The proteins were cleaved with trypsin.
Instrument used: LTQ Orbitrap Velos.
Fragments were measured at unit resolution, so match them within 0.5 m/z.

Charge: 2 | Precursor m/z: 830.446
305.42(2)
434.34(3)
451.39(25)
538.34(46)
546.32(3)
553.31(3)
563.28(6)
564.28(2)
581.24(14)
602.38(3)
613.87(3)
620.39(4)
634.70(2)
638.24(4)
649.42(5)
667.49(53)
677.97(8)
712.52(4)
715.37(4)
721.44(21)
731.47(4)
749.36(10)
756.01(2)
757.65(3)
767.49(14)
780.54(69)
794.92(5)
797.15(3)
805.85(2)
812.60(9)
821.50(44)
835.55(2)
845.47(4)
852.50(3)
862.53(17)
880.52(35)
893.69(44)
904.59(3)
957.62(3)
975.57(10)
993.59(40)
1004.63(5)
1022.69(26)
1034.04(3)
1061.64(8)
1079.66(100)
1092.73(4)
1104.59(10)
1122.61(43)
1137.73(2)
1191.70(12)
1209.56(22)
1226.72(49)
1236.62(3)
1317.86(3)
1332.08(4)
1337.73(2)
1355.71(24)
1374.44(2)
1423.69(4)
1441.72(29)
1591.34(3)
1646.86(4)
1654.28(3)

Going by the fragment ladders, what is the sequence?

The precursor has m/z 830.446 and charge 2+, which gives a neutral mass of 1658.877 Da.

The y ladder begins at 19.018 (water plus a proton) and is read from the C-terminus:
y1 451.39: +432.37 = K(+304.21)
y2 538.34: +86.95 = S
y3 667.49: +129.15 = E
y4 780.54: +113.05 = L/I
y5 893.69: +113.15 = L/I
y6 1022.69: +129.00 = E
y7 1079.66: +56.97 = G
y8 1226.72: +147.06 = F
y10 1441.72: +215.00 = a gap (could be N + T, or Q + S, in either order)
Taking the last y ion from MH+ leaves 218.16 = a gap (could be A + F, or A + M(+15.99), or M + S, in either order)

The b ladder begins at 1.007 (a proton) and is read from the N-terminus:
b(n) 581.24: +580.23 = an unread stretch
b(n) 638.24: +57.00 = G
b(n) 767.49: +129.25 = E
b(n) 880.52: +113.03 = L/I
b(n) 993.59: +113.07 = L/I
b(n) 1122.61: +129.02 = E
b(n) 1209.56: +86.95 = S
Step from the last b ion to MH+ less water: 432.31 = K(+304.21)

Putting the steps together: <gap 218.16><gap 215.00>FGELLESK[iTRAQ8plex]. This is not a full sequence. Read L as L or I.

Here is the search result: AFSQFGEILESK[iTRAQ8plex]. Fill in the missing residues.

AF accounts for the 218.16 gap (calc. 218.106).
SQ accounts for the 215.00 gap (calc. 215.091).
Whole peptide: calculated 1658.882 Da, measured 1658.877.

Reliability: 0.99
Peak labels:
451.39 → y1
538.34 → y2
553.31 → a5
563.28 → b5-H2O
581.24 → b5
613.87 → y8++
620.39 → b6-H2O
638.24 → b6
649.42 → y3-H2O
667.49 → y3
677.97 → y9++
721.44 → y10++
749.36 → b7-H2O
767.49 → b7
780.54 → y4
794.92 → y11++
821.50 → p-H2O++
852.50 → a8
862.53 → b8-H2O
880.52 → b8
893.69 → y5
975.57 → b9-H2O
993.59 → b9
1004.63 → y6-H2O
1022.69 → y6
1061.64 → y7-H2O
1079.66 → y7
1104.59 → b10-H2O
1122.61 → b10
1191.70 → b11-H2O
1209.56 → b11
1226.72 → y8
1337.73 → y9-NH3
1441.72 → y10